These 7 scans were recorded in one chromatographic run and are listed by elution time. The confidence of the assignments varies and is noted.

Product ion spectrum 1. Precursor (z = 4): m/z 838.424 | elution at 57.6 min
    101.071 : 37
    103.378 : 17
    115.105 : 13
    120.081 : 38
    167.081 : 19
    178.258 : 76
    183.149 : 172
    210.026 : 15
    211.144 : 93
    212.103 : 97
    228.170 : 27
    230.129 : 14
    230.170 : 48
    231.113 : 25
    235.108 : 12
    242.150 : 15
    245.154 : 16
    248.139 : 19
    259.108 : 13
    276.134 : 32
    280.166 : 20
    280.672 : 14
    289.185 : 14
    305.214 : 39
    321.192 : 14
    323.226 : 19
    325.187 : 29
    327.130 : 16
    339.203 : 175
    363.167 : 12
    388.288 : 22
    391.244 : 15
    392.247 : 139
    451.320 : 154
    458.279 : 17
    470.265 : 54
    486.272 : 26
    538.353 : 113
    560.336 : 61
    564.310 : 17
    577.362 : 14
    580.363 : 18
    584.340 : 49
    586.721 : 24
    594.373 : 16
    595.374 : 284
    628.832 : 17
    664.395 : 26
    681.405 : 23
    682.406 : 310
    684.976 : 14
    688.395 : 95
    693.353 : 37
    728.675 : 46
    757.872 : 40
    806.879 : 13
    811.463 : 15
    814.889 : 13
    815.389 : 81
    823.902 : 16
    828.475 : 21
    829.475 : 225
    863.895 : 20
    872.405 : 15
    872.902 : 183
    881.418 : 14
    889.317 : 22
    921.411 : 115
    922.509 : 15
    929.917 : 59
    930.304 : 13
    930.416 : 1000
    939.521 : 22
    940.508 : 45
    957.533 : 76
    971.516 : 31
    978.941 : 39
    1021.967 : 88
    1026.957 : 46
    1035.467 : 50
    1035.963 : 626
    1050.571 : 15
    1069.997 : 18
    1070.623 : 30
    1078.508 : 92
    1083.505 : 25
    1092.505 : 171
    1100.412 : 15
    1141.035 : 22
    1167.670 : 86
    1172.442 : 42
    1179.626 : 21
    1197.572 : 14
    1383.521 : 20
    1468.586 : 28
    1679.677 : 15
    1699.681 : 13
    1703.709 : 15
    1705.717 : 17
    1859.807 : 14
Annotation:
  451.320 y1 +K(tmtpro)
  538.353 y2 +S
  595.374 y3 +G
  682.406 y4 +S
  829.475 y5 +F
  957.533 y6 +Q
  1070.623 y7 +I
  1167.670 y8 +P
  584.340 y8 2+
  392.247 b1 +(tmtpro)-S
  560.336 b3 +PA
  688.395 b4 +Q
  971.516 b7 +PAD
  564.310 b8 2+ +R
  628.832 b9 2+ +E
  693.353 b10 2+ +E
  757.872 b11 2+ +E
  815.389 b12 2+ +D
  872.902 b13 2+ +D
  1859.807 b14 +D
  930.416 b14 2+
  978.941 b15 2+ +P
  1035.963 b16 2+ +N
  1092.505 b17 2+ +L
  1141.035 b18 2+ +P
  1197.572 b19 2+ +I
  577.362 y3-H2O
  289.185 y3-H2O 2+
  664.395 y4-H2O
  811.463 y5-H2O
  939.521 y6-H2O
  940.508 y6-NH3
  470.265 y6-H2O 2+
  806.879 b12-NH3 2+
  863.895 b13-H2O 2+
  921.411 b14-H2O 2+
  1026.957 b16-H2O 2+
  1083.505 b17-H2O 2+
  183.149 internal-LP-CO
  211.144 internal-LP
  212.103 internal-PN
  235.108 internal-FS
  242.150 internal-IQ
  248.139 internal-QF-CO
  276.134 internal-QF
  325.187 internal-PNL
  327.130 internal-DPN
  339.203 internal-PIQ
  363.167 internal-QFS
  486.272 internal-PIQF
  101.071 imm. Q
  120.081 imm. F
  305.214 tag ion
Assignment: (tmtpro)-SPAQPADREEEDDDPNLPIQFSGSK(tmtpro)
Reliability: very high
PTMs: a TMTpro tag on the N-terminus and a TMTpro tag on K25
Theoretical neutral mass: 3349.6559 Da
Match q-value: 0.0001

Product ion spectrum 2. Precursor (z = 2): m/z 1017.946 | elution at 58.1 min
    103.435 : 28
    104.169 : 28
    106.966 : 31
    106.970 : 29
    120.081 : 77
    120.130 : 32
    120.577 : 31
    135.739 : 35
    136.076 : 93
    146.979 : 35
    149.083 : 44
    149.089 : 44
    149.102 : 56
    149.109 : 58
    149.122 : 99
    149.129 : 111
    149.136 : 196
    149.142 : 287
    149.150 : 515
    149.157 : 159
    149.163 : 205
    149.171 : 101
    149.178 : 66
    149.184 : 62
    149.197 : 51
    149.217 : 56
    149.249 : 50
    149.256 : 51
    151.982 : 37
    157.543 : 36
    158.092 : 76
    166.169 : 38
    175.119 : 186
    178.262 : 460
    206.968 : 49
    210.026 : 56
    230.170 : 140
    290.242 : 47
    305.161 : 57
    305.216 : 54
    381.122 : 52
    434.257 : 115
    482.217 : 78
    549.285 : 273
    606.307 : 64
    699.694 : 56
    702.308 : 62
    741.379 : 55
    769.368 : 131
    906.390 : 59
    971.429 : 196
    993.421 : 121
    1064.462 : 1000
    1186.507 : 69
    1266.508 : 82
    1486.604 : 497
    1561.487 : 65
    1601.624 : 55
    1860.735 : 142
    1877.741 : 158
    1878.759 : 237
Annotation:
  175.119 y1 +R
  482.217 y3 +C(cam)F
  702.308 y5 +GY
  906.390 y7 +GF
  993.421 y8 +S
  1064.462 y9 +A
  1266.508 y11 +SD
  1486.604 y13 +GY
  1601.624 y14 +D
  434.257 b1 +(tmtpro)-E
  549.285 b2 +D
  606.307 b3 +G
  769.368 b4 +Y
  971.429 b6 +SD
  1186.507 b9 +ASG
  158.092 y1-NH3
  305.161 y2-NH3
  381.122 internal-GYC(cam)
  120.081 imm. F
  136.076 imm. Y
  305.216 tag ion
Assignment: (tmtpro)-EDGYSDASGFGYC(cam)FR
Reliability: very high
PTMs: a TMTpro tag on the N-terminus and carbamidomethylation on C13
Theoretical neutral mass: 2033.8750 Da
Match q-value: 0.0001

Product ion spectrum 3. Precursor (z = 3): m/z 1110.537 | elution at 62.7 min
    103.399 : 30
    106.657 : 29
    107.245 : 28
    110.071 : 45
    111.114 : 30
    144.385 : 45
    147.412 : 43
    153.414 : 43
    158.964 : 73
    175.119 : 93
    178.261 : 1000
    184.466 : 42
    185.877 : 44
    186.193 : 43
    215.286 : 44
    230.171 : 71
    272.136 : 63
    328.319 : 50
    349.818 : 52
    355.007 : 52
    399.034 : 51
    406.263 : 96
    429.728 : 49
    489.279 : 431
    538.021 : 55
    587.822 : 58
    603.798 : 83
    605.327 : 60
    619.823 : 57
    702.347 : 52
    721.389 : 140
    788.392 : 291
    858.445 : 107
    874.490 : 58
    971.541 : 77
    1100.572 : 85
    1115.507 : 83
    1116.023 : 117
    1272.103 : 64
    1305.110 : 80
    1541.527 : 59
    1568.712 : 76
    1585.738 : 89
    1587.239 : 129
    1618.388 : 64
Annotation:
  175.119 y1 +R
  489.279 y4 +VTN
  788.392 y7 +SPD
  603.798 y10 2+ +FRD
  1115.507 y19 2+
  1305.110 y22 2+ +HLE
  721.389 b4
  858.445 b5 +H
  429.728 b5 2+
  971.541 b6 +L
  1100.572 b7 +E
  272.136 y2-NH3
  110.071 imm. H
Assignment: (tmtpro)-GVMEHLEHQAQGFPEEFRDSPDVTNR
Reliability: high
PTMs: a TMTpro tag on the N-terminus
Theoretical neutral mass: 3328.5856 Da
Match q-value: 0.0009

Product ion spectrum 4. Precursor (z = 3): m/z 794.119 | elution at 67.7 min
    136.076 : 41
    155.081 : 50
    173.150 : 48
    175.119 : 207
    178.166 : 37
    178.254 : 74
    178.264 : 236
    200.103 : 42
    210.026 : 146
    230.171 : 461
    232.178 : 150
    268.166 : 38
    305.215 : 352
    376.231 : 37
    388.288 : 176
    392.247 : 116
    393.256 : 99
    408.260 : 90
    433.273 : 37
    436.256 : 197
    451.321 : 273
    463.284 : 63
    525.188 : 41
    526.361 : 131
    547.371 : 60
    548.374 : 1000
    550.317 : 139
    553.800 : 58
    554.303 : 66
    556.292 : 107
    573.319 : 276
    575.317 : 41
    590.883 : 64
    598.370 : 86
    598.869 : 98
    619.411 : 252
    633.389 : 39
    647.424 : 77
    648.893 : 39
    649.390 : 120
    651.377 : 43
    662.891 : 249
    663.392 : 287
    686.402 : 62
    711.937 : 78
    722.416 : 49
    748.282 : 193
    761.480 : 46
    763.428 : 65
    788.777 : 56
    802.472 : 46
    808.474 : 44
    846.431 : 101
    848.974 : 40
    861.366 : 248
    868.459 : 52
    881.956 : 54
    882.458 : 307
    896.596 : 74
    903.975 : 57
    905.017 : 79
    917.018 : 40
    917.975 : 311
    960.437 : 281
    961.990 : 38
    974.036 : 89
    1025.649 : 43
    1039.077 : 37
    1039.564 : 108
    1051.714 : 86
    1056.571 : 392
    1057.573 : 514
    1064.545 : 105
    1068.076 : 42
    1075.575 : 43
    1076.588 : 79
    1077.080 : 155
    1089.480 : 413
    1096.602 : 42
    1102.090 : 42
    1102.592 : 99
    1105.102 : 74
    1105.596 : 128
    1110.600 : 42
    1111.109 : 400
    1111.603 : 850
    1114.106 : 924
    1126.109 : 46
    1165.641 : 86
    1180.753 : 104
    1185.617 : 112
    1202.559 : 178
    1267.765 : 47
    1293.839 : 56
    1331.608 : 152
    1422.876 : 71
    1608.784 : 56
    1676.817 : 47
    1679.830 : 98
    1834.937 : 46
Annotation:
  175.119 y1 +R
  573.319 y5
  686.402 y6 +L
  846.431 y7 +C(cam)
  1056.571 y9 +PI
  1185.617 y10 +E
  392.247 b1 +(tmtpro)-S
  463.284 b2 +A
  550.317 b3 +S
  649.390 b4 +V
  763.428 b5 +N
  598.370 b6 2+ +K(tmtpro)
  662.891 b7 2+ +E
  556.292 y5-NH3
  305.215 tag ion
  598.869 b6 2+ M+1
  663.392 b7 2+ M+1
  1057.573 y9 M+1
Assignment: (tmtpro)-SASVNK(tmtpro)EPIC(cam)LPGIMR
Reliability: high
PTMs: a TMTpro tag on the N-terminus, a TMTpro tag on K6 and carbamidomethylation on C10
Theoretical neutral mass: 2379.3264 Da
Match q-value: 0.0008

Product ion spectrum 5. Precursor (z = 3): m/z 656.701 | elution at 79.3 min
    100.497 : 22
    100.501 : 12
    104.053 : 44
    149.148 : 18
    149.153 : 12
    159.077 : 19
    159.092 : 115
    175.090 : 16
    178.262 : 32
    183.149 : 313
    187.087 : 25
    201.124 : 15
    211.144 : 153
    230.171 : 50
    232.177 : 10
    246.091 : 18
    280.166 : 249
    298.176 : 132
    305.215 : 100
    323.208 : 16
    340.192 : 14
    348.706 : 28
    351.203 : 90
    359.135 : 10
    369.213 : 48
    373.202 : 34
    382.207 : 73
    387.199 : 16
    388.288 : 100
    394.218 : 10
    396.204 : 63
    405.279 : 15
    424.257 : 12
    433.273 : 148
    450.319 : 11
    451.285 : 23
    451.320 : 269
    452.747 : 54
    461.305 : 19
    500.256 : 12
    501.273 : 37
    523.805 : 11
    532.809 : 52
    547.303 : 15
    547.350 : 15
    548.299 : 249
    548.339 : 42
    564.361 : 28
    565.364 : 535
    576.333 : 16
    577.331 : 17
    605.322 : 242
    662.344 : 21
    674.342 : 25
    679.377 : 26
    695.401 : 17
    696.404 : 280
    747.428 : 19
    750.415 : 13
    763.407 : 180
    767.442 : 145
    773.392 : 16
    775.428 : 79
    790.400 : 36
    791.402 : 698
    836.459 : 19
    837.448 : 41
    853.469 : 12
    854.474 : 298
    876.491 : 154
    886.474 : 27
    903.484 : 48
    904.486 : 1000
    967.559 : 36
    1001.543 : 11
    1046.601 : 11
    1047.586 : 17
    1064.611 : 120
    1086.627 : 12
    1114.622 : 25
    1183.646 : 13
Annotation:
  451.320 y1 +K(tmtpro)
  1064.611 y8
  532.809 y8 2+
  547.350 b2 +(tmtpro)-EI
  791.402 b4 +DE
  904.486 b5 +I
  1046.601 y8-H2O
  1047.586 y8-NH3
  523.805 y8-H2O 2+
  773.392 b4-H2O
  886.474 b5-H2O
  305.215 tag ion
Assignment: (tmtpro)-EIDEIGDSSPGLK(tmtpro)
Reliability: very low
Other candidates: (tmtpro)-HISC(cam)TNRQTNK(tmtpro) at M+1 - very low
More than one sequence is compatible with the scan.

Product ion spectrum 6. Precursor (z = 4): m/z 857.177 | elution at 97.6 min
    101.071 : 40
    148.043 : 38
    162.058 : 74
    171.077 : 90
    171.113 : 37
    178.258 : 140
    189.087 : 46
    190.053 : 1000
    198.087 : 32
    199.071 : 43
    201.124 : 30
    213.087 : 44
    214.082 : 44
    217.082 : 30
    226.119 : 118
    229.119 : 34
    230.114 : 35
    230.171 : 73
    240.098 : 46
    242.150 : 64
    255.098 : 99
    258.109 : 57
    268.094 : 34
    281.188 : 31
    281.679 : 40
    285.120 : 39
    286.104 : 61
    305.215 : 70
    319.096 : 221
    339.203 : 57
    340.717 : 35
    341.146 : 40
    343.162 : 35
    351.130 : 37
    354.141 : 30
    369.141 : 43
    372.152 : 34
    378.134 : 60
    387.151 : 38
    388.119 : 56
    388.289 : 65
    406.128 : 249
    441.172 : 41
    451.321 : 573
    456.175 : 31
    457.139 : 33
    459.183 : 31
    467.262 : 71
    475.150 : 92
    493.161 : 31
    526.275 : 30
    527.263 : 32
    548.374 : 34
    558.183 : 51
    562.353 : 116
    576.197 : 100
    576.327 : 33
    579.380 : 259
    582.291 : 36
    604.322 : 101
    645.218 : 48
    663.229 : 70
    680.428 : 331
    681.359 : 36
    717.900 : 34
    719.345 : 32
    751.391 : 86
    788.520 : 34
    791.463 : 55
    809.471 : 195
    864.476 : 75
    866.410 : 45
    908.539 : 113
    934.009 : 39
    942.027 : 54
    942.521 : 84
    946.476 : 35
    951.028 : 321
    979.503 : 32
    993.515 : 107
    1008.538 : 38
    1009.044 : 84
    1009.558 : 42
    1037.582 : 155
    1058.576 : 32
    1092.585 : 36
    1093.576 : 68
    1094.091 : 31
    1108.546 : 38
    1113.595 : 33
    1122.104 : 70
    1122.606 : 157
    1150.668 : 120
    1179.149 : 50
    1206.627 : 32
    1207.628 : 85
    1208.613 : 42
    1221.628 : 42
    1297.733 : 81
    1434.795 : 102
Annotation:
  451.321 y1 +K(tmtpro)
  579.380 y2 +Q
  680.428 y3 +T
  340.717 y3 2+
  809.471 y4 +E
  908.539 y5 +V
  1037.582 y6 +E
  1150.668 y7 +I
  1297.733 y8 +F
  1434.795 y9 +H
  717.900 y9 2+
  951.028 y13 2+
  1008.538 y14 2+ +D
  1122.104 y17 2+ +GAV
  190.053 b1 +(ac)-M(ox)
  319.096 b2 +E
  406.128 b3 +S
  493.161 b4 +S
  562.353 y2-NH3
  281.679 y2-NH3 2+
  791.463 y4-H2O
  942.027 y13-H2O 2+
  942.521 y13-NH3 2+
  1113.595 y17-NH3 2+
  255.098 b2-CH4SO
  388.119 b3-H2O
  475.150 b4-H2O
  576.197 b5-H2O
  663.229 b6-H2O
  162.058 a1
  378.134 a3
  171.077 internal-ST-H2O
  171.113 internal-LG
  189.087 internal-ST
  199.071 internal-ES-H2O
  201.124 internal-EV-CO
  213.087 internal-DP
  217.082 internal-ES
  226.119 internal-PQ
  229.119 internal-EV
  230.114 internal-TQ
  242.150 internal-QL
  339.203 internal-PQL
  341.146 internal-DPQ
  343.162 internal-GAVD
  467.262 internal-PQLQ
  526.275 internal-LQHF
  527.263 internal-HFIE
  604.322 internal-PQLQH
  751.391 internal-PQLQHF
  101.071 imm. Q
  305.215 tag ion
  1009.044 y14 2+ M+1
  1122.606 y17 2+ M+1
Assignment: (ac)-M(ox)ESSTSSSGSALGAVDPQLQHFIEVETQK(tmtpro)
Reliability: very high
PTMs: acetylation on the N-terminus, oxidation on M1 and a TMTpro tag on K29
Theoretical neutral mass: 3424.6629 Da
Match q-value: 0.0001

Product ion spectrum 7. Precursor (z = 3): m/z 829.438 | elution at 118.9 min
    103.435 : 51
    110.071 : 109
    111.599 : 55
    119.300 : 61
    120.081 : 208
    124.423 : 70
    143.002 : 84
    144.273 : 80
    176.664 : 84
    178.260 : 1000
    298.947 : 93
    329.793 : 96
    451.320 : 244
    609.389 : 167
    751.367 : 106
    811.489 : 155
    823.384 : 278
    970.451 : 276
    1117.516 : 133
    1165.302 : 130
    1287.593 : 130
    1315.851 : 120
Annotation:
  451.320 y1 +K(tmtpro)
  609.389 y3 +GT
  811.489 y5 +TT
  823.384 b4
  970.451 b5 +F
  1117.516 b6 +F
  1287.593 b8-H2O
  120.081 imm. F
Assignment: (tmtpro)-EMEEFFSTLGSLTTGTK(tmtpro)
Reliability: high
PTMs: a TMTpro tag on the N-terminus and a TMTpro tag on K17
Theoretical neutral mass: 2485.2907 Da
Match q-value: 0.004

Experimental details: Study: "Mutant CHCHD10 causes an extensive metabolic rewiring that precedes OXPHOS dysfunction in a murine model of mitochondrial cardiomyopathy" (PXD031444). The specimen is from Mus musculus. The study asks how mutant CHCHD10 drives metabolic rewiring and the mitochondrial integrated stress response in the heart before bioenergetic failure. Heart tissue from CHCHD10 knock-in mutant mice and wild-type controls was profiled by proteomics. Digestion enzyme: trypsin. The instrument in this experiment was Orbitrap Fusion Lumos; ions were fragmented by HCD.